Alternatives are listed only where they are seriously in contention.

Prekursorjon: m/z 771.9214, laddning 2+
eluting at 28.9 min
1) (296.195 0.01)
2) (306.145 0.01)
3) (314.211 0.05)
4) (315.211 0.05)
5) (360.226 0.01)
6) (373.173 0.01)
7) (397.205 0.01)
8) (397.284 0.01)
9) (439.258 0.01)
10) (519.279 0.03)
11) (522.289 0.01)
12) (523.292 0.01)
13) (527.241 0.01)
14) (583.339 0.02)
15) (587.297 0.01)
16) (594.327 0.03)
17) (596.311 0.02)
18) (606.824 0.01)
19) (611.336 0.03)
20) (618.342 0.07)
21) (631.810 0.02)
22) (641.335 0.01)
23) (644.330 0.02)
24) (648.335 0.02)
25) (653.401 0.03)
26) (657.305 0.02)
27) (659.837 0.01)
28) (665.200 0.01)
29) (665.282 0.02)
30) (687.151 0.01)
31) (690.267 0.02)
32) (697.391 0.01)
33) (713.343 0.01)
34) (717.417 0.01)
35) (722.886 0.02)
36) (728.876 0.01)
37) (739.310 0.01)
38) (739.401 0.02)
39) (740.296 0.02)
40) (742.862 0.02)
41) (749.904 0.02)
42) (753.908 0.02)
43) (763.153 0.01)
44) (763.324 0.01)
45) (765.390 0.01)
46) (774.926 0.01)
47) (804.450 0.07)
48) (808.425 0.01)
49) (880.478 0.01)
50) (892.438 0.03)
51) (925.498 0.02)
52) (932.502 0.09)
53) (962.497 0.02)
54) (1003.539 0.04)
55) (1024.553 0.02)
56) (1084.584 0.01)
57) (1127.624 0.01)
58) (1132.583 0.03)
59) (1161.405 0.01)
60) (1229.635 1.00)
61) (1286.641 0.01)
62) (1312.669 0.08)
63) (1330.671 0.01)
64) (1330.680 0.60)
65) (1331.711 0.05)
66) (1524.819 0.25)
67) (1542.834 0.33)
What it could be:
1) VLTPEAQSVVTEAAK [confident]
Modified residues: none
Precursor error: -1.2 ppm
Matched intensity: 72%
Backbone bonds with an ion: 9 of 14
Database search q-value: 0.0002
Protein's organism: Caulobacter vibrioides
Neutral mass: 1541.828 Da
Residues whose order the peaks leave open: V1-L2, T11-K15
Marked peaks: 519.28 (y(5)), 618.34 (y(6)), 717.42 (y(7)), 804.45 (y(8)), 932.50 (y(9)), 1003.54 (y(10)), 1132.58 (y(11)), 1229.64 (y(12)), 1330.68 (y(13)), 314.21 (b(3)), 611.34 (b(6)), 739.40 (b(7)), 925.50 (b(9)), 1024.55 (b(10)), 1312.67 (y(13)-H2O), 296.20 (b(3)-H2O), 522.29 (b(5)-H2O), 808.43 (b(8)-H2O), 1542.83 (parent), 373.17 (int(TEAA))

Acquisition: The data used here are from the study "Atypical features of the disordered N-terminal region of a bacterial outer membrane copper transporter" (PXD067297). Sampled organism(s): Caulobacter vibrioides NA1000. Conditions of this sample: strain: NA1000; medium: PYE. Digestion of the proteins employed trypsin. What were the spectra measured on? timsTOF Pro.